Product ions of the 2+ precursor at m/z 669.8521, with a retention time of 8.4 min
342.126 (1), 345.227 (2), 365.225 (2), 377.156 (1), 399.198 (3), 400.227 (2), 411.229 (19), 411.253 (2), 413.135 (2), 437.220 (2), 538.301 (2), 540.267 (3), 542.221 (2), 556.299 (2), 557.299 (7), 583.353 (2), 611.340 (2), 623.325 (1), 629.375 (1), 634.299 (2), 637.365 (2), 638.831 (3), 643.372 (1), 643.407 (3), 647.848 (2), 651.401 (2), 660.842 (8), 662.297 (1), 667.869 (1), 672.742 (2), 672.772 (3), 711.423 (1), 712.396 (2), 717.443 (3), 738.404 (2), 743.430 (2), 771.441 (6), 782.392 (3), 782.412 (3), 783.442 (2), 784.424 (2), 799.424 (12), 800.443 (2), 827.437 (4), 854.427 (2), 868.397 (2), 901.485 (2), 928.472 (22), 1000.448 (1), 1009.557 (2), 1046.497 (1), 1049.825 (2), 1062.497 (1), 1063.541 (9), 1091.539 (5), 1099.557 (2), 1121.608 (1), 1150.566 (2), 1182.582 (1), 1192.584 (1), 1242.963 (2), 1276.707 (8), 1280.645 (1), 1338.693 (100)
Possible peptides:
1. RAESLIEEYTK (high, 98%)
Calculated monoisotopic mass: 1337.6827 Da
Explained intensity: 66%
Backbone bonds with an ion: 6 of 10
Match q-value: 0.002
Protein match: 60S ribosomal protein L28, putative (PBK173_000187000, A0A113RLJ7)
Neutral mass: 1337.690 Da
Residues the ladder does not order: A2-L5, I6-E7
Matched peaks:
- y3, 411.229
- y4, 540.267
- y6, 782.392
- y10, 1182.582
- b5, 557.299
- b7, 799.424
- b7²⁺, 400.227
- b8, 928.472
- b9, 1091.539
- b10, 1192.584
- b7-NH3, 782.412
- a7, 771.441
- a9, 1063.541
- p-H2O²⁺, 660.842
- p, 1338.693

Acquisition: Enzymatic digestion was performed using trypsin.